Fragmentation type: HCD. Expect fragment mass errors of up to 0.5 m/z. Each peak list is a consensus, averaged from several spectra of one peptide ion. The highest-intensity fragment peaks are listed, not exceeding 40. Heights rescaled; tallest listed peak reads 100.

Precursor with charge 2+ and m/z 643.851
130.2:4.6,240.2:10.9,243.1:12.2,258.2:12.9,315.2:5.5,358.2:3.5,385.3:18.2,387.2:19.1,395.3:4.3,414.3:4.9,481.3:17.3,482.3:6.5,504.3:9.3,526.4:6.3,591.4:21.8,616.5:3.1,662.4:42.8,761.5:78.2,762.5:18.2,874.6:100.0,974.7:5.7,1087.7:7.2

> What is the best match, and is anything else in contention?
AGANVIVASVEEK
Confidence: 99%

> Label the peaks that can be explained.
- 130.2: y1-NH3
- 258.2: y2-H2O
- 385.3: a5
- 387.2: y3-H2O
- 395.3: b5-H2O
- 504.3: y4
- 526.4: b6
- 591.4: y5
- 662.4: y6
- 761.5: y7
- 762.5: y7 iso1
- 874.6: y8
- 1087.7: y10

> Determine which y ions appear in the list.
y4, y5, y6, y7, y8 and y10.

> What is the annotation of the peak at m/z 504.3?
Ion: y4. m/z: 504.3. Corresponds to the last 4 residues (VEEK), charge 1+.